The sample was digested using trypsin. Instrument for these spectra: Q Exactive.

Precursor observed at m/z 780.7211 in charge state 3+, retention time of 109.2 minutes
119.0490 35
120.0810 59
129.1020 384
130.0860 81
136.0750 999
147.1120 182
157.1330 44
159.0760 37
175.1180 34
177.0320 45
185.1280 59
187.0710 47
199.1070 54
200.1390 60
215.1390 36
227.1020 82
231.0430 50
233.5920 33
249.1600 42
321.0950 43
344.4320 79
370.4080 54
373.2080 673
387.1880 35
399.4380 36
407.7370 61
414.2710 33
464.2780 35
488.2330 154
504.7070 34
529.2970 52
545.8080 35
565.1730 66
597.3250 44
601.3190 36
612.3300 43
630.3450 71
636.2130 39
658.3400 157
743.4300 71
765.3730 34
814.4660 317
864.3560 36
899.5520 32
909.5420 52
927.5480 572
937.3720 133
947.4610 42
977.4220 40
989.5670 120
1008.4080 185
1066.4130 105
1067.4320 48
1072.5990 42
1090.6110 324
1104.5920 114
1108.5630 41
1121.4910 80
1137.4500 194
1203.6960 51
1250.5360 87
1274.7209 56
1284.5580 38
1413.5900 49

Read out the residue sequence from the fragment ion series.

Taking the precursor at m/z 780.7211 with its charge of 3+, we get a neutral mass of 2339.141 Da.

y series, reading in from the C-terminus, initial value water plus a proton (19.018):
y1 147.1120: +128.0942 = K
y3 373.2080: +226.0960 = possibly E + P
y4 488.2330: +115.0250 = D
y5 601.3190: +113.0860 = L/I
y6 658.3400: +57.0210 = G
y7 1066.4130: +408.0730 = C(+305.07)
y8 1137.4500: +71.0370 = A
y9 1250.5360: +113.0860 = L/I
y10 1413.5900: +163.0540 = Y
Remaining mass between the last y ion and MH+: 926.56 = unidentified residues

b ions read from the N-terminal end; the starting point is a proton (1.007):
b2 200.1390: +199.1317 = possibly A + K
b4 414.2710: +214.1320 = possibly L/I + T
b5 529.2970: +115.0260 = D
b6 630.3450: +101.0480 = T
b7 743.4300: +113.0850 = L/I
b8 814.4660: +71.0360 = A
b9 927.5480: +113.0820 = L/I
b10 1090.6110: +163.0630 = Y
b11 1203.6960: +113.0850 = L/I
b12 1274.7209: +71.0249 = A

Combined: (199.1317 Da)(214.1320 Da)DTLALYLAC[Glutathione]GLD(226.0960 Da)K. These steps give only the mass of each gap. L is written for L/I.

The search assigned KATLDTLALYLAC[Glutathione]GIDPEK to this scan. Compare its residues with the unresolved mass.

KA weighs 199.132, for the gap of 199.1317.
TL weighs 214.132, for the gap of 214.1320.
PE weighs 226.095, for the gap of 226.0960.
The whole peptide comes to 2339.139 Da, against 2339.141 measured.

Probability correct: 90%
Interpreted peaks:
  129.1020 y1-H2O
  130.0860 y1-NH3
  136.0750 imm Y
  147.1120 y1
  157.1330 internal-LA-CO
  185.1280 internal-LA
  199.1070 internal-PE-CO
  200.1390 b2
  215.1390 internal-TL
  227.1020 internal-PE
  373.2080 y3
  407.7370 b8²⁺
  414.2710 b4
  464.2780 b9²⁺
  488.2330 y4
  529.2970 b5
  545.8080 b10²⁺
  601.3190 y5
  612.3300 b6-H2O
  630.3450 b6
  658.3400 y6
  743.4300 b7
  814.4660 b8
  899.5520 a9
  909.5420 b9-H2O
  927.5480 b9
  1066.4130 y7
  1072.5990 b10-H2O
  1090.6110 b10
  1137.4500 y8
  1203.6960 b11
  1250.5360 y9
  1274.7209 b12
  1413.5900 y10